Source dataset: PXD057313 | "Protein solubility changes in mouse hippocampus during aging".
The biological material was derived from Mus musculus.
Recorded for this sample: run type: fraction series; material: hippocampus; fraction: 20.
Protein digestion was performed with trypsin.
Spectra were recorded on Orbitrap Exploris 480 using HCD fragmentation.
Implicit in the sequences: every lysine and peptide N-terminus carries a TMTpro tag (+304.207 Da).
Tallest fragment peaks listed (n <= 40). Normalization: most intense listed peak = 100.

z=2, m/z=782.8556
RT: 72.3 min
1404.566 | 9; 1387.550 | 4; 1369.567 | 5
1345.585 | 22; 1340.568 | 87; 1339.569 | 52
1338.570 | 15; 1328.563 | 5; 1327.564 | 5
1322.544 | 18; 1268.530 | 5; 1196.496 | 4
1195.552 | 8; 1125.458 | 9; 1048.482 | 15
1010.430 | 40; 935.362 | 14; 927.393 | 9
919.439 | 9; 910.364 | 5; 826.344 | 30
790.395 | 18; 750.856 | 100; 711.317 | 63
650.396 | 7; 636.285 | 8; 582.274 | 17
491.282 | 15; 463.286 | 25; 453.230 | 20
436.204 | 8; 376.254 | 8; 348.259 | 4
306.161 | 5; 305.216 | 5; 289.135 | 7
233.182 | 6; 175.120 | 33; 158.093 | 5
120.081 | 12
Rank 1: ADM[Oxidation]TDEEFMR (prob. 99%)
Chemical formula: C58[13C]7H102N14[15N]2O24S2
Theoretical neutral mass: 1563.6870 Da
Precursor error: +6.2 ppm
Explained intensity: 64%
Bonds covered: 9 of 9
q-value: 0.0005
Organism: Mus musculus
Neutral mass: 1563.697 Da
Peak annotations: 175.120 = y1, 306.161 = y2, 453.230 = y3, 582.274 = y4, 711.317 = y5, 826.344 = y6, 927.393 = y7, 376.254 = b1, 491.282 = b2, 158.093 = y1-NH3, 289.135 = y2-NH3, 436.204 = y3-NH3, 910.364 = y7-NH3, 1010.430 = y8-CH4SO, 1125.458 = y9-CH4SO, 790.395 = b5-CH4SO, 919.439 = b6-CH4SO, 1048.482 = b7-CH4SO, 1195.552 = b8-CH4SO, 348.259 = a1, 463.286 = a2, 750.856 = parent-CH4SO 2+, 120.081 = immonium F, 305.216 = cleaved tag